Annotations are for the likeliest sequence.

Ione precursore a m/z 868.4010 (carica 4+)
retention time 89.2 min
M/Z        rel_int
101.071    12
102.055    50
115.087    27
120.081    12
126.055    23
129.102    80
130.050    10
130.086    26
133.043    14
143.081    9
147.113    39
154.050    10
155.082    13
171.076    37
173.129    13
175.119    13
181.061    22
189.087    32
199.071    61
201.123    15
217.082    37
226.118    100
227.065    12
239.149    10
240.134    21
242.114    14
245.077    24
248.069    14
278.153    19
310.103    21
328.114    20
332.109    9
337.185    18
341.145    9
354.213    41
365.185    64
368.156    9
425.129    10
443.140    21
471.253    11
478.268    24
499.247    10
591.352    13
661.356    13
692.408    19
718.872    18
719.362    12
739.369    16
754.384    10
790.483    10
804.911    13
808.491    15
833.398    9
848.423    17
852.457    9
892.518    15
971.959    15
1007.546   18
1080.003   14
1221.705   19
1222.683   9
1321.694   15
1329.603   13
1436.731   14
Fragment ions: 147.113 [y1 +K] | 278.153 [y2 +M] | 365.185 [y3 +S] | 478.268 [y4 +I] | 591.352 [y5 +L] | 692.408 [y6 +T] | 892.518 [y8 +SI] | 1007.546 [y9 +D] | 1321.694 [y12 +GEK] | 661.356 [y12^2+] | 1436.731 [y13 +N(deam)] | 718.872 [y13^2+] | 754.384 [y14^2+ +A] | 804.911 [y15^2+ +T] | 848.423 [y16^2+ +S] | 971.959 [y18^2+ +SC(cam)] | 1080.003 [y20^2+ +SE] | 217.082 [b2 +ES] | 129.102 [y1-H2O] | 130.086 [y1-NH3] | 199.071 [b2-H2O] | 328.114 [b3-H2O] | 443.140 [b4-H2O] | 102.055 [a1] | 189.087 [a2] | 155.082 [int(PG)] | 173.129 [int(LS-CO)] | 201.123 [int(LS)] | 226.118 [int(PQ)] | 227.065 [int(ED-H2O)] | 242.114 [int(PGS)] | 245.077 [int(ED)] | 248.069 [int(SC(cam))] | 332.109 [int(SED)] | 341.145 [int(DPQ)] | 354.213 [int(PQK)] | 499.247 [int(PGSSGL)] | 101.071 [immonium Q] | 133.043 [immonium C(cam)]
Best hit: ESEDPQKPGSSGLSESC(cam)STAN(deam)GEKDSITLISMK
Confidence in the match: 99%
Modified residues: carbamidomethylation on C17 and deamidation on N21 | Molecular formula: C140H232N38O60S2 | Calculated mass: 3469.5712 Da | Precursor mass error: +1.1 ppm | Protein match: Endothelial cell-specific chemotaxis regulator (ECSCR, Q19T08) | Location: 156-188 | Observed mass: 3469.575 Da | Residues whose order the peaks leave open: E1-S2, E3-L13, S14-E15, S16-C17, G22-K24, S26-I27

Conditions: The sample originates from Homo sapiens. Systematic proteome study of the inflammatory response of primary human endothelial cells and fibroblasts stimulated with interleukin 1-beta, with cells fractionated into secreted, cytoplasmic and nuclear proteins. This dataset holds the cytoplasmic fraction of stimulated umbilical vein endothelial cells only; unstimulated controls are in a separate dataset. Sample conditions: strain: HUVEC (primary human umbilical vein endothelial cells); material: endothelial cells; treatment: interleukin 1-beta; extract: cytoplasmic fraction; method: Q Exactive, data-dependent acquisition, label-free. Protein cleavage by trypsin. For these spectra the fragmentation method was HCD.